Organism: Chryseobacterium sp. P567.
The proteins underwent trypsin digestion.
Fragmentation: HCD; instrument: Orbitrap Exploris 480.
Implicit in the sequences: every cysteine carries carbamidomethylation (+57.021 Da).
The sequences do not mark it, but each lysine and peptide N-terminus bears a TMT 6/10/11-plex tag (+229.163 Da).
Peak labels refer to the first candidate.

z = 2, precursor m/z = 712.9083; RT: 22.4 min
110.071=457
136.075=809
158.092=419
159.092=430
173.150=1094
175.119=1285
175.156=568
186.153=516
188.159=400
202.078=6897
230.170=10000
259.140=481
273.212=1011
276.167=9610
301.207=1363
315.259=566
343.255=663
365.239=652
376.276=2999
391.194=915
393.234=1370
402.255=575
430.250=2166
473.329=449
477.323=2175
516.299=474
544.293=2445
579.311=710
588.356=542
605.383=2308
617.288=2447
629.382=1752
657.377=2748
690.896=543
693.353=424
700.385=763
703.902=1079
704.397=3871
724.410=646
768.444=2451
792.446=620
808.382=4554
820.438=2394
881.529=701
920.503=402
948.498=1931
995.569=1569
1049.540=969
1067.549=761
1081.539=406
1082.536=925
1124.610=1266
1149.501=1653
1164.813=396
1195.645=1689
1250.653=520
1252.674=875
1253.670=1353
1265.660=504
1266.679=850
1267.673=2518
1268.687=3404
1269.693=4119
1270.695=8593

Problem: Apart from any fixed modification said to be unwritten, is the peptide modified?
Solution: No reportable modification.

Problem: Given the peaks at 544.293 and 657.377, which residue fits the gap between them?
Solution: A residue mass of 113.084, that of leucine or isoleucine (L/I), matches the observed gap of 113.084.

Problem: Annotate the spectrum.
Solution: 136.08 [imm(Y)], 230.17 [tag ion], 273.21 [a(1)], 301.21 [b(1)], 376.28 [y(1)], 402.26 [a(2)], 430.25 [b(2)], 477.32 [y(2)], 516.30 [a(3)], 544.29 [b(3)], 588.36 [y(3)-17], 605.38 [y(3)], 629.38 [a(4)], 657.38 [b(4)], 703.90 [precursor-18(2+)], 704.40 [precursor-17(2+)], 768.44 [y(4)], 792.45 [a(5)], 820.44 [b(5)], 881.53 [y(5)], 920.50 [a(6)], 948.50 [b(6)], 995.57 [y(6)], 1049.54 [b(7)], 1124.61 [y(7)]

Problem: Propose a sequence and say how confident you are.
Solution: AENLYQTK, 99%